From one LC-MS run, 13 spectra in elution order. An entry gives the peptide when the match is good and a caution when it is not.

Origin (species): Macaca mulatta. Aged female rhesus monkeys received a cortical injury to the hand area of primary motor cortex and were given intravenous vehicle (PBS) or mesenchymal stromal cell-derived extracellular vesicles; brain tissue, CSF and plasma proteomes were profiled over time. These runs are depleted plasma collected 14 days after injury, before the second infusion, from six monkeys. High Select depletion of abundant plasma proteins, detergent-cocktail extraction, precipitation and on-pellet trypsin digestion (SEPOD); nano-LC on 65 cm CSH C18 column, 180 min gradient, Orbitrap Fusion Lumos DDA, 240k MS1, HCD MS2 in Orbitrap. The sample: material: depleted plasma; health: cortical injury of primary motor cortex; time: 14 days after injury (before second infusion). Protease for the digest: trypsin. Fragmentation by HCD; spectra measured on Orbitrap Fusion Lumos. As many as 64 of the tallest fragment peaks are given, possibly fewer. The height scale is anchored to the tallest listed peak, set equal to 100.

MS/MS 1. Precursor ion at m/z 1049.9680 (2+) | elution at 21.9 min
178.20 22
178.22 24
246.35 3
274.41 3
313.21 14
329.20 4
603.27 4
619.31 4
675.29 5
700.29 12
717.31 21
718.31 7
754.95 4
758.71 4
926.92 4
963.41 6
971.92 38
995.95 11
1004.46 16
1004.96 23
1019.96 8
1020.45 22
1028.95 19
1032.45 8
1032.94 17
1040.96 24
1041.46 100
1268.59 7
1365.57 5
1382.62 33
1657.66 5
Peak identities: 313.21 -> b2, 329.20 -> y3, 700.29 -> b5-NH3, 717.31 -> b5, 718.31 -> b13-NH3++, 963.41 -> y18-NH3++, 971.92 -> y18++, 1040.96 -> precursor-H2O++, 1041.46 -> precursor-NH3++, 1268.59 -> y13, 1382.62 -> y14, 1657.66 -> y16
Hits:
  RREC[+57.0215]DNPAPQNGGASC[+57.0215]PGR [fairly confident]
Elemental formula: C80H131N33O30S2 | Bonds covered: 6 of 18 | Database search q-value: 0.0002

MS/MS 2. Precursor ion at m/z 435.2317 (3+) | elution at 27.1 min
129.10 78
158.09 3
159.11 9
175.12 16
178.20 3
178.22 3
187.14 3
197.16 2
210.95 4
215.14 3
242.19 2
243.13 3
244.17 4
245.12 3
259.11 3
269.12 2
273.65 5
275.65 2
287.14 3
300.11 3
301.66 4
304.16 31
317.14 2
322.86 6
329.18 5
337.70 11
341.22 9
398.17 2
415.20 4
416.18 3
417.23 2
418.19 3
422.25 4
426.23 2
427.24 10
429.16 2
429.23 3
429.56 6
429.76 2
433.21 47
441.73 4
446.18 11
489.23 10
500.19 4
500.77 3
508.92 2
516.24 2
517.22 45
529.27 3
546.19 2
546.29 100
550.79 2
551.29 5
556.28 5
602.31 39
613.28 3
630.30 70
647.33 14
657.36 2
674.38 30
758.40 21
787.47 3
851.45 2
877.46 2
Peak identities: 158.09 -> y1-NH3, 175.12 -> y1, 215.14 -> internal LE-CO, 242.19 -> internal LK, 243.13 -> internal LE, 259.11 -> b4++, 273.65 -> y4++, 287.14 -> y2-NH3, 300.11 -> b2-NH3, 304.16 -> y2, 317.14 -> b2, 329.18 -> y5-NH3++, 337.70 -> y5++, 415.20 -> y3-H2O, 418.19 -> a3, 427.24 -> b7-H2O++, 429.16 -> b3-NH3, 429.23 -> precursor-H2O+++, 429.56 -> precursor-NH3+++, 429.76 -> y7++, 433.21 -> y3, 446.18 -> b3, 489.23 -> a4, 500.19 -> b4-NH3, 500.77 -> b8++, 517.22 -> b4, 529.27 -> y4-NH3, 546.29 -> y4, 602.31 -> a5, 613.28 -> b5-NH3, 630.30 -> b5, 657.36 -> y5-NH3, 674.38 -> y5, 758.40 -> b6, 787.47 -> y6
Hits:
  C[+57.0215]REALKLEER [confident]
Elemental formula: C53H94N18O18S | Bonds covered: 8 of 9 | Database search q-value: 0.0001

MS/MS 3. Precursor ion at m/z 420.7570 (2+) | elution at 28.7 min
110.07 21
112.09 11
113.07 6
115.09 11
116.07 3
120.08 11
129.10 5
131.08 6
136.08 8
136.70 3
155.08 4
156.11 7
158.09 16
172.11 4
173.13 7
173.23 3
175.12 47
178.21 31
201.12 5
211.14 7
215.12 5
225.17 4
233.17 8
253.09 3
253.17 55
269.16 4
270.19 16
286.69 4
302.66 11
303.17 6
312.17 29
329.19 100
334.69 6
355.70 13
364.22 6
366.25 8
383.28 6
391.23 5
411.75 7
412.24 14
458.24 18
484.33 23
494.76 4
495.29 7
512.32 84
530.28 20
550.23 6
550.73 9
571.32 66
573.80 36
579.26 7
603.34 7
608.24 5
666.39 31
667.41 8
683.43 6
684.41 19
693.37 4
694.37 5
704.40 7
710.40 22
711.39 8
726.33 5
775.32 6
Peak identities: 112.09 -> imm(R-NH3), 155.08 -> internal PG, 158.09 -> y1-NH3, 175.12 -> y1, 215.12 -> y2-NH3, 253.17 -> b2-NH3, 270.19 -> b2, 312.17 -> y3-NH3, 329.19 -> y3, 355.70 -> y6-NH3++, 364.22 -> y6++, 366.25 -> b3-NH3, 383.28 -> b3, 411.75 -> precursor-H2O++, 412.24 -> precursor-NH3++, 458.24 -> y4, 484.33 -> a4, 495.29 -> b4-NH3, 512.32 -> b4, 571.32 -> y5, 666.39 -> b6, 710.40 -> y6-NH3
Hits:
  LRLEPGR [confident]
Elemental formula: C36H65N13O10 | Bonds covered: 5 of 6 | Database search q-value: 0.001

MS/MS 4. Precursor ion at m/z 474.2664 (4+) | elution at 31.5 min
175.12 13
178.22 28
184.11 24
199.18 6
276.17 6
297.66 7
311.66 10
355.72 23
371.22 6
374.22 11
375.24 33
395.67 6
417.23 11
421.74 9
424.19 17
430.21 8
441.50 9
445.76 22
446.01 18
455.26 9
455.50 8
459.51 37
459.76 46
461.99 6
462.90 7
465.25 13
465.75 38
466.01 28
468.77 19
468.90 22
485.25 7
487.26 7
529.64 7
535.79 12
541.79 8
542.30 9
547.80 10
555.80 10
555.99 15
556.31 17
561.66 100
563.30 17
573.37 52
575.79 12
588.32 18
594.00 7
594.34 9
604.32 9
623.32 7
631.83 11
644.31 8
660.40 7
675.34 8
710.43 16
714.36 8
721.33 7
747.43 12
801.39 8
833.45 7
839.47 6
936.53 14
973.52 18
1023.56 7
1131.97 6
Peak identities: 175.12 -> y1, 184.11 -> a2, 276.17 -> y2, 355.72 -> y6++, 375.24 -> y3, 445.76 -> y16++++, 446.01 -> y16++++ 13C, 459.76 -> y8-H2O++, 465.25 -> internal EHVV, 468.77 -> y8++, 547.80 -> y10++, 561.66 -> y15+++, 573.37 -> y5, 594.00 -> y16+++, 594.34 -> y16+++ 13C, 660.40 -> internal PVRVHA, 710.43 -> y6, 833.45 -> y15-NH3++, 839.47 -> y7, 936.53 -> y8, 1023.56 -> y9
Hits:
  NPPVRVHASPEHVVVTR [confident]
Elemental formula: C83H136N28O23 | Bonds covered: 11 of 16 | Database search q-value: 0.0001

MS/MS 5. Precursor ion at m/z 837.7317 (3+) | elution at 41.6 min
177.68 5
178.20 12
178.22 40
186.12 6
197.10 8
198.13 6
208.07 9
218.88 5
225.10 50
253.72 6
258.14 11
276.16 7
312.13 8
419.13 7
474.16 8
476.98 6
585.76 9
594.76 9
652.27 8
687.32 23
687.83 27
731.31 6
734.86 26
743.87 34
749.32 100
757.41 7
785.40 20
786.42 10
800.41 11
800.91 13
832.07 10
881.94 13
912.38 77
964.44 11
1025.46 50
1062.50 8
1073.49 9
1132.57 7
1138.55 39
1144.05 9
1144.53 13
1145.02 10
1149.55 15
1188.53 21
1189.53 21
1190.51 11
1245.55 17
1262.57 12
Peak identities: 186.12 -> internal GK, 197.10 -> a2, 225.10 -> b2, 258.14 -> y2-H2O, 276.16 -> y2, 312.13 -> b3, 419.13 -> internal C[+57.0215]EE, 474.16 -> internal PSC[+57.0215]E, 585.76 -> b10-H2O++, 594.76 -> b10++, 652.27 -> y5, 687.32 -> b12++, 687.83 -> b12++ 13C, 731.31 -> y6-H2O, 734.86 -> b13-H2O++, 743.87 -> b13++, 749.32 -> y6, 757.41 -> a7, 785.40 -> b7, 800.41 -> b14++, 800.91 -> b14++ 13C, 881.94 -> b15++, 912.38 -> y7, 1025.46 -> y8, 1073.49 -> b9, 1138.55 -> y9, 1144.05 -> y19++, 1188.53 -> b10, 1189.53 -> b10 13C, 1245.55 -> b11
Hits:
  SHSFRAVC[+57.0215]QDGKLIYPSC[+57.0215]EEK [confident]
Elemental formula: C107H167N31O35S2 | Bonds covered: 12 of 20 | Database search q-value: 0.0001

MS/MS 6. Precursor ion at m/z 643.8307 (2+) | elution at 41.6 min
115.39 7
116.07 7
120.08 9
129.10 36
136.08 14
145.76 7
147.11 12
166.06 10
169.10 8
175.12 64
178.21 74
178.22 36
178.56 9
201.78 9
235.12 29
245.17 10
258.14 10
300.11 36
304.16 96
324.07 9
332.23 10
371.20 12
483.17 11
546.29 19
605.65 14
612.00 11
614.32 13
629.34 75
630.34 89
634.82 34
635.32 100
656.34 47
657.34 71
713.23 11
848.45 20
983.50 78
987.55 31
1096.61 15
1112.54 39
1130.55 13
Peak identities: 175.12 -> y1, 258.14 -> b2, 304.16 -> y2, 634.82 -> precursor-H2O++, 635.32 -> y5, 983.50 -> b8, 1112.54 -> b9
Hits:
  KEEKHIMSER [fairly confident]
Elemental formula: C53H91N17O18S | Bonds covered: 4 of 9 | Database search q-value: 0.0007

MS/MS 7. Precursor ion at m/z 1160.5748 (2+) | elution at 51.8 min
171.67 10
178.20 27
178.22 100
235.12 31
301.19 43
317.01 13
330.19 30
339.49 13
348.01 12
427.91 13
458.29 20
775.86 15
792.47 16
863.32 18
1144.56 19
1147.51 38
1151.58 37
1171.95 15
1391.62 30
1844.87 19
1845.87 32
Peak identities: 235.12 -> b2, 301.19 -> y3, 330.19 -> b3-H2O, 458.29 -> b4-H2O, 1147.51 -> y11, 1151.58 -> precursor-H2O++, 1391.62 -> y13, 1844.87 -> y17, 1845.87 -> y17 13C
Hits:
  HPLKPDIQPFPQSASESC[+57.0215]PGK [fairly confident]
Elemental formula: C102H158N28O32S | Bonds covered: 5 of 20 | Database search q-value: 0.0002

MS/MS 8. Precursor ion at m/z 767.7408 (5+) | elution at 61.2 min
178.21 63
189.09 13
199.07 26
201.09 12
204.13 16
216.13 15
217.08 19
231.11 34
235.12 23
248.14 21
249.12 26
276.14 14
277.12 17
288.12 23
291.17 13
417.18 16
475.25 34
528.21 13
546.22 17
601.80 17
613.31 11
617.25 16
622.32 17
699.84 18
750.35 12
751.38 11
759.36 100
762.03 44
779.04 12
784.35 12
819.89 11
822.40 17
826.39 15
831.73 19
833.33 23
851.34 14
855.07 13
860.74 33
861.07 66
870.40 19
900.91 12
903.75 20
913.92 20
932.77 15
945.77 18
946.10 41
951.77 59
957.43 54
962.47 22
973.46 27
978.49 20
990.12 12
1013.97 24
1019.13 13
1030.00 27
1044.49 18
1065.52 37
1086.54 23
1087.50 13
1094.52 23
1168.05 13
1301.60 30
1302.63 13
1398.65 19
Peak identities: 204.13 -> y2, 249.12 -> a2, 277.12 -> b2, 288.12 -> internal ASE, 291.17 -> y3, 417.18 -> b4-H2O, 475.25 -> y5, 546.22 -> b5-H2O, 601.80 -> y12++, 617.25 -> b6-H2O, 622.32 -> y6, 779.04 -> y22+++, 822.40 -> y8, 831.73 -> y24+++, 833.33 -> b8-H2O, 851.34 -> b8, 860.74 -> y25+++, 861.07 -> y25+++ 13C, 903.75 -> y26+++, 932.77 -> y27+++, 951.77 -> y28+++, 978.49 -> y10, 1065.52 -> y11, 1094.52 -> y21++, 1168.05 -> y22++, 1398.65 -> y27++
Hits:
  EFASEAESMGSESGTFTNTKETSSHHSGVAEFPSSGK [fairly confident]
Elemental formula: C160H240N44O64S | Bonds covered: 17 of 36 | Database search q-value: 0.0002

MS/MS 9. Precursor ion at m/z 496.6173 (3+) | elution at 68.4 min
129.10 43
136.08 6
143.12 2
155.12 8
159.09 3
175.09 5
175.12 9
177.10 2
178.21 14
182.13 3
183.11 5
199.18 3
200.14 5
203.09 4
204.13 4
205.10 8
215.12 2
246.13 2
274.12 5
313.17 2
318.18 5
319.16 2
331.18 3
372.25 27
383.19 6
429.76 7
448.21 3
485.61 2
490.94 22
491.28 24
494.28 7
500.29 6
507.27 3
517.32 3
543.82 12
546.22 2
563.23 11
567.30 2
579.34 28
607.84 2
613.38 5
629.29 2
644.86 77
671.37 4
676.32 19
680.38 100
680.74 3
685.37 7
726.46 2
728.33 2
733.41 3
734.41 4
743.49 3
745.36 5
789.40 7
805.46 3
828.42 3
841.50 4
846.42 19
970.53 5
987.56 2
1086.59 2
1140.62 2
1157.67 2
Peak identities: 175.09 -> internal AM-CO, 175.12 -> y1, 182.13 -> b2-H2O, 183.11 -> b2-NH3, 200.14 -> b2, 203.09 -> internal AM, 274.12 -> internal AMA, 313.17 -> b3-H2O, 331.18 -> b3, 372.25 -> y6++, 429.76 -> y7++, 490.94 -> precursor-NH3+++, 491.28 -> precursor-NH3+++ 13C, 494.28 -> y8++, 500.29 -> y4-NH3, 517.32 -> y4, 543.82 -> y9++, 579.34 -> y10++, 607.84 -> b11++, 613.38 -> y5-NH3, 644.86 -> y11++, 671.37 -> y12-H2O++, 680.38 -> y12++, 726.46 -> y6-NH3, 728.33 -> b7-NH3, 743.49 -> y6, 745.36 -> b7, 841.50 -> y7-NH3, 970.53 -> y8-NH3, 987.56 -> y8, 1140.62 -> y10-NH3, 1157.67 -> y10
Hits:
  KAMAVEDIISRVR [confident]
Elemental formula: C63H114N20O19S | Bonds covered: 10 of 12 | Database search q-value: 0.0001
Probably co-isolated: FGLLDEDGK, charge 2, m/z 497.25; its peaks: 204.13 -> y2, 205.10 -> b2, 318.18 -> b3, 319.16 -> y3, 448.21 -> y4, 563.23 -> y5, 676.32 -> y6, 789.40 -> y7, 846.42 -> y8

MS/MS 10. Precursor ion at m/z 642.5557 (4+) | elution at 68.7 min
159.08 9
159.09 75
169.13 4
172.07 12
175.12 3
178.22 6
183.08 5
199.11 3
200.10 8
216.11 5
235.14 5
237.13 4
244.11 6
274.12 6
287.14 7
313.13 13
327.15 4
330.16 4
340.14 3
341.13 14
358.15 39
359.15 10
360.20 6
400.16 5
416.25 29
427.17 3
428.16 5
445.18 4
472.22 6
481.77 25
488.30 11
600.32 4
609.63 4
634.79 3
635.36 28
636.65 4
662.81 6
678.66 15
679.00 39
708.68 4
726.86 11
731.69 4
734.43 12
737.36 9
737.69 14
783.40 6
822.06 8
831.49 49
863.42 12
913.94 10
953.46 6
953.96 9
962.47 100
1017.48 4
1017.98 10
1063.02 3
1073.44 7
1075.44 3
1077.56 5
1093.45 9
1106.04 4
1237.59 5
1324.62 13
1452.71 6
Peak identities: 159.08 -> internal SA, 159.09 -> imm(W), 172.07 -> b2, 175.12 -> y1, 199.11 -> internal PT, 200.10 -> internal AQ, 216.11 -> internal GW-CO, 244.11 -> internal GW, 274.12 -> internal WS, 287.14 -> internal SAQ, 330.16 -> a3, 340.14 -> b3-H2O, 341.13 -> b3-NH3, 358.15 -> b3, 360.20 -> y3, 416.25 -> y7++, 427.17 -> b4-H2O, 428.16 -> b4-NH3, 445.18 -> b4, 472.22 -> internal PTC[+57.0215]I, 481.77 -> y8++, 488.30 -> y4, 600.32 -> internal PTC[+57.0215]IK, 609.63 -> y15+++, 635.36 -> y5, 662.81 -> y11++, 726.86 -> y12++, 734.43 -> y6, 737.36 -> y19+++, 737.69 -> y19+++ 13C, 783.40 -> y13++, 831.49 -> y7, 863.42 -> y14++, 913.94 -> y15++, 953.46 -> y16-H2O++, 953.96 -> y16-NH3++, 962.47 -> y16++, 1017.98 -> y17-NH3++, 1077.56 -> y9, 1237.59 -> y10, 1324.62 -> y11, 1452.71 -> y12
Hits:
  NGWSAQPTC[+57.0215]IKSC[+57.0215]DMPVFKNAR [confident]
Elemental formula: C109H171N33O33S3 | Bonds covered: 18 of 21 | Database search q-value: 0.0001

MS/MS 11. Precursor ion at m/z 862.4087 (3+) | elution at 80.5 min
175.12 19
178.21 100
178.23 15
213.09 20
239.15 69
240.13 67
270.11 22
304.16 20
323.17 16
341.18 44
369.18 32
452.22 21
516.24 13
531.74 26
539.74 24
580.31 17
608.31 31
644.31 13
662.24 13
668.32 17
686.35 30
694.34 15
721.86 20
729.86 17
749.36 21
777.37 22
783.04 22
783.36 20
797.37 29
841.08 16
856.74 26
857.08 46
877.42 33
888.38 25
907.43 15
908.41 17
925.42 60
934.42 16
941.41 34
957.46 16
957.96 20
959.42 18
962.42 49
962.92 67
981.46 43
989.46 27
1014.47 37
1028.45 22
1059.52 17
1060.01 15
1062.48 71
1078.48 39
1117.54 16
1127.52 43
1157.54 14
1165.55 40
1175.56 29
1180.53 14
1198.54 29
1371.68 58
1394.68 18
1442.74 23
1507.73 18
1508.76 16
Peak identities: 175.12 -> y1, 240.13 -> b2, 270.11 -> internal PDG, 341.18 -> internal KPD, 369.18 -> internal PDGV, 452.22 -> b4, 516.24 -> internal PDGVF, 531.74 -> y9++, 580.31 -> a6, 608.31 -> b6, 668.32 -> y6, 694.34 -> y12++, 729.86 -> y13++, 797.37 -> y7, 925.42 -> y8, 989.46 -> y17++, 1062.48 -> y9, 1175.56 -> y10, 1180.53 -> b11-H2O, 1198.54 -> b11
Hits:
  [-17.0265]-QKPDGVFQEDAP[+15.9949]VIHQEMTGGFR [leaning]
  [-17.0265]-QKPDGVFQEDAPVIHQEM[+15.9949]TGGFR [doubtful]
  [-17.0265]-QKPDGVFQEDAPVIH[+15.9949]QEMTGGFR [doubtful]
The peaks do not settle the modification site.

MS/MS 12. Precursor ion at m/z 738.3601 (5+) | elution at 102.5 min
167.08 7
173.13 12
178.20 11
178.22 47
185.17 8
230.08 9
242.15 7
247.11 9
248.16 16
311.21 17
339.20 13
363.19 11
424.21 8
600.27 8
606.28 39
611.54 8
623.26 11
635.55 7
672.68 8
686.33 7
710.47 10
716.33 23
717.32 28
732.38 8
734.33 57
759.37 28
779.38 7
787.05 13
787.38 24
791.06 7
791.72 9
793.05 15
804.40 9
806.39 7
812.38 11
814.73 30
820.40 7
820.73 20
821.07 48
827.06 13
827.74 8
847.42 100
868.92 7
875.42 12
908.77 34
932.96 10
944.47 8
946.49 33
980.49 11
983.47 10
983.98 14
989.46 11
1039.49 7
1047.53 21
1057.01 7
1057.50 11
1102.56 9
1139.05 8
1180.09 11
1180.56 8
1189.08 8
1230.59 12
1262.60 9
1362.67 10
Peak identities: 242.15 -> internal LQ, 248.16 -> y2, 311.21 -> a4, 339.20 -> b4, 363.19 -> y3, 424.21 -> y7++, 606.28 -> y5, 672.68 -> b18+++, 716.33 -> y6-H2O, 717.32 -> y6-NH3, 734.33 -> y6, 759.37 -> b20+++, 793.05 -> b21+++, 847.42 -> y7, 944.47 -> b16++, 946.49 -> y8, 1047.53 -> y9, 1189.08 -> b21++, 1230.59 -> b22-H2O++
Hits:
  APGIWLLHC[+57.0215]HVTDHIHAGMETTYTVLQNEDTK [fairly confident]
Elemental formula: C162H247N45O50S2 | Bonds covered: 12 of 31 | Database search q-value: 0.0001

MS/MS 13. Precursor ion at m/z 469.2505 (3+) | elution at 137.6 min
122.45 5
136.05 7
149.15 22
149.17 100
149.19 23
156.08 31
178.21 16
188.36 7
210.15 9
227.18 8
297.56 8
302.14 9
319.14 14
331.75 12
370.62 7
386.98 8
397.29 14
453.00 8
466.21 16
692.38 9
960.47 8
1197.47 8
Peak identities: 156.08 -> y1, 302.14 -> internal TEA, 319.14 -> y2, 466.21 -> y3, 692.38 -> y5
Hits:
  EITEAAVLLFYH [fairly confident]
Elemental formula: C67H100N14O19 | Bonds covered: 4 of 11 | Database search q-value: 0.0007